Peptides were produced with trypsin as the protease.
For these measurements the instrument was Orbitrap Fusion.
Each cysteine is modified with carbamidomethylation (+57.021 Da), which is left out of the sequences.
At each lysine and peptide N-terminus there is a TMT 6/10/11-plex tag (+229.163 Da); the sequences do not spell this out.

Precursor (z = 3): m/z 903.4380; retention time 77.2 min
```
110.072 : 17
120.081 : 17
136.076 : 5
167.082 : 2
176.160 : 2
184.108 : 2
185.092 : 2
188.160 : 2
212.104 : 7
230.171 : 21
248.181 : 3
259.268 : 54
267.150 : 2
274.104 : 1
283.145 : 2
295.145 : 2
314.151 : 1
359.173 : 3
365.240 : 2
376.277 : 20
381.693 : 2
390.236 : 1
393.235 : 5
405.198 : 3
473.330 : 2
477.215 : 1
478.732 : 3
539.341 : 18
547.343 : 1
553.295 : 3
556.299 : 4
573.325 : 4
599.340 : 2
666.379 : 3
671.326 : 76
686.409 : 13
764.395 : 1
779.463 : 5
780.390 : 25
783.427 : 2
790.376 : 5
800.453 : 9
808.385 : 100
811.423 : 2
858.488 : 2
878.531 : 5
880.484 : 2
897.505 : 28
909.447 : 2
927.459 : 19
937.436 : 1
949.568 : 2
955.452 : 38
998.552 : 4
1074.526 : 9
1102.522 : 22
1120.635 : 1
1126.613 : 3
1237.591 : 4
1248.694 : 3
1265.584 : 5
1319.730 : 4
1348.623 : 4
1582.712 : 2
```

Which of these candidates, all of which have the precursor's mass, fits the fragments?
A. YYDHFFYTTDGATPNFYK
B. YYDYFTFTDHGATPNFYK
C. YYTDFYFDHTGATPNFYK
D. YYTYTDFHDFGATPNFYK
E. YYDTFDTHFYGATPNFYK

YYDHFFYTTDGATPNFYK, choice A. Matched b and y fragment ions: 15 for A, 11 for B, 10 for C, 10 for D and 11 for E.

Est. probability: 99%
Labelled peaks: 376.277 (y1), 539.341 (y2), 686.409 (y3), 800.453 (y4), 897.505 (y5), 998.552 (y6), 1126.613 (y8), 393.235 (b1), 556.299 (b2), 671.326 (b3), 808.385 (b4), 955.452 (b5), 1102.522 (b6), 1265.584 (b7), 1582.712 (b10), 783.427 (y4-17), 880.484 (y5-17), 790.376 (b4-18), 937.436 (b5-18), 1348.623 (b8-18), 365.240 (a1), 780.390 (a4), 927.459 (a5), 1074.526 (a6), 1237.591 (a7), 184.108 (int(PN-28)), 212.104 (int(PN)), 267.150 (int(FF-28)), 274.104 (int(TDG)), 295.145 (int(FF)), 359.173 (int(PNF)), 110.072 (imm. H), 120.081 (imm. F), 136.076 (imm. Y), 230.171 (cleaved tag)